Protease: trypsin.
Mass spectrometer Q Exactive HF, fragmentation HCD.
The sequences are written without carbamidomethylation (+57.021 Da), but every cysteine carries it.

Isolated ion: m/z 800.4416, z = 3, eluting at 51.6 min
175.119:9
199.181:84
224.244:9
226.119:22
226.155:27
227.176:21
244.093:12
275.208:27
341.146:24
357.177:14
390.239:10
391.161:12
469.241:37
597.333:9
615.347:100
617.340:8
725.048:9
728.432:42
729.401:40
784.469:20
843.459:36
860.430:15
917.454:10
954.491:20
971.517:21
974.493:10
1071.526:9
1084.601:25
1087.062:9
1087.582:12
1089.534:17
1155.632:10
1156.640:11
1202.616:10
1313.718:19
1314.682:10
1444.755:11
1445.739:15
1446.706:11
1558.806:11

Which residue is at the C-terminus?
K = lysine.

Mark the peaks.
mz,ion
275.208,y2
390.239,y3
615.347,y5
728.432,y6
843.459,y7
971.517,y8
1084.601,y9
1155.632,y10
1313.718,y12
1444.755,y13
974.493,y17++
1087.062,y19++
725.048,y19+++
227.176,b2
597.333,y5-H2O
954.491,y8-NH3
199.181,a2
226.119,PQ internal
226.155,PK internal
244.093,NE internal
341.146,PQD internal
357.177,LQD internal
391.161,NEF internal
469.241,PKNE internal
1156.640,y10 isotope

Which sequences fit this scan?
LIPKNEFLMGTALQDLPQDKK (very high)